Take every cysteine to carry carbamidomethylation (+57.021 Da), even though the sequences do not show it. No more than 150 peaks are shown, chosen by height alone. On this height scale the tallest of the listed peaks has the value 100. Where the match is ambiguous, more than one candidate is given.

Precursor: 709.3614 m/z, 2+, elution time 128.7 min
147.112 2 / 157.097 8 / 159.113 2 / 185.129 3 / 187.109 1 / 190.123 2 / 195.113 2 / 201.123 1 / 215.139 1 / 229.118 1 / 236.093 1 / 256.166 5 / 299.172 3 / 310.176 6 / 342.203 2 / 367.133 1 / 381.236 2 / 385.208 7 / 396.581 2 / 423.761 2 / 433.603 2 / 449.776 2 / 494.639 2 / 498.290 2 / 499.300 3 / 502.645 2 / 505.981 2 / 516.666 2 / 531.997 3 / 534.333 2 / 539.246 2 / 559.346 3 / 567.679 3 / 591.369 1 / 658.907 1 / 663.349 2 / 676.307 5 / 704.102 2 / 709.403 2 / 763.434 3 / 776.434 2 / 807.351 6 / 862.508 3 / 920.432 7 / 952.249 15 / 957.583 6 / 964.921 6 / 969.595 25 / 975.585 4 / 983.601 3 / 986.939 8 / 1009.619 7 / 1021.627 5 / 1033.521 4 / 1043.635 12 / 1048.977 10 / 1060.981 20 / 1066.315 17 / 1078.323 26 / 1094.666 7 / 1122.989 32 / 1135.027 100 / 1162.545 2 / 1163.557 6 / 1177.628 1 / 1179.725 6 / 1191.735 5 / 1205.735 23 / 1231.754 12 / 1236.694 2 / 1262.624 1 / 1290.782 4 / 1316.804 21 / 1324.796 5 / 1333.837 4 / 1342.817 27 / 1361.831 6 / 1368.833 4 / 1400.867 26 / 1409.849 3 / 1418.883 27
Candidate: [Carbamyl]-LVELLMHNDYK - 40%; alternatively another sequence or form - 60%
Observed mass: 1416.708 Da
Annotation: y1 at 147.11, b1 at 157.10, b2 at 256.17, y2 at 310.18, b3 at 385.21, b4 at 498.29, y4 at 539.25, y5 at 676.31, y6 at 807.35, y7 at 920.43, y8 at 1033.52, y9 at 1162.55

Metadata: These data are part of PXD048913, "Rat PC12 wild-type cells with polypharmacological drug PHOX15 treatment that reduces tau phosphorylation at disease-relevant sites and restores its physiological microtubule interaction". The sample was prepared from Rattus norvegicus. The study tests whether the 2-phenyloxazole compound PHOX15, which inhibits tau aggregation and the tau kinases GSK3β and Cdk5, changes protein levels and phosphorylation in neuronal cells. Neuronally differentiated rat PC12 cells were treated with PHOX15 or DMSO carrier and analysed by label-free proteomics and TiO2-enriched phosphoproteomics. Protein digestion was performed with trypsin. For these measurements the instrument was Q Exactive.